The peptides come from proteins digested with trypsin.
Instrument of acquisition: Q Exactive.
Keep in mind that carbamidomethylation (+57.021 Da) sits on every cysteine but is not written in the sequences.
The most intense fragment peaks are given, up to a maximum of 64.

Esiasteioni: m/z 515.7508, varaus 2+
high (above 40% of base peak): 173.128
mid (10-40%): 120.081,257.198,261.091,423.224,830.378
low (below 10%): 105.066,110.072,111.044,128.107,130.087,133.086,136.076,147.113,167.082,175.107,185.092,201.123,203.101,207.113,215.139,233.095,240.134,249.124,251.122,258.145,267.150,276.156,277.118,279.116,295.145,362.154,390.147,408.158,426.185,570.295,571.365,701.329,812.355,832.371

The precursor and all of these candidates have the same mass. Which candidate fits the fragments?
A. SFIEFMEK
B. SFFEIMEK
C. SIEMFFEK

C = SIEMFFEK.

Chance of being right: 99%
Ions assigned:
120.08	immonium F
130.09	y1-17
147.11	y1
173.13	a2
201.12	b2
233.10	int(EM-28)
249.12	int(FE-28)
251.12	int(MF-28)
258.15	y2-18
261.09	int(EM)
267.15	int(FF-28)
276.16	y2
277.12	int(FE)
279.12	int(MF)
295.15	int(FF)
390.15	int(EMF-18)
408.16	int(EMF)
423.22	y3
426.19	int(MFF)
570.30	y4
701.33	y5
830.38	y6